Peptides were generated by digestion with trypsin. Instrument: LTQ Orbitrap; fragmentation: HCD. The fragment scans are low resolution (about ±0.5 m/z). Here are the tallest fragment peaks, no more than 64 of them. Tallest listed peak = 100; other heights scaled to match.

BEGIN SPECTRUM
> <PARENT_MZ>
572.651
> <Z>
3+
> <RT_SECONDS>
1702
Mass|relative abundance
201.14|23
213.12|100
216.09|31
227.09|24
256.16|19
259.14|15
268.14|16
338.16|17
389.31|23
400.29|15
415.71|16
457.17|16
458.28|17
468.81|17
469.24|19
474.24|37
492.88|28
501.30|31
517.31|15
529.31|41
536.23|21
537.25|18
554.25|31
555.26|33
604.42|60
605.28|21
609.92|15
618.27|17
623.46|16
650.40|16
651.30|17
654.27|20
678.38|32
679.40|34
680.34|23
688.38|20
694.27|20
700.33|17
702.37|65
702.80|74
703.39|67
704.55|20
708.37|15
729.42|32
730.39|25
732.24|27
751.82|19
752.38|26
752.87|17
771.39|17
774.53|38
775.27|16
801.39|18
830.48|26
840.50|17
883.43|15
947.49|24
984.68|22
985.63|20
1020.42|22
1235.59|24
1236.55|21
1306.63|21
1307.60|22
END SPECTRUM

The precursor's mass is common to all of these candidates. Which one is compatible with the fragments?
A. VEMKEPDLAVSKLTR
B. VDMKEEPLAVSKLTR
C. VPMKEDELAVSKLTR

B

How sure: 99%
Marked peaks:
y_3+: 389.31
b_4+: 474.24
y_9++: 492.88
y_13+++: 501.30
y_4+: 517.31
y_5+: 604.42
y_5+ iso1: 605.28
y_6+: 703.39
y_6+ iso1: 704.55
b_6+: 732.24
b_14++: 771.39
y_7+: 774.53
y_9+: 984.68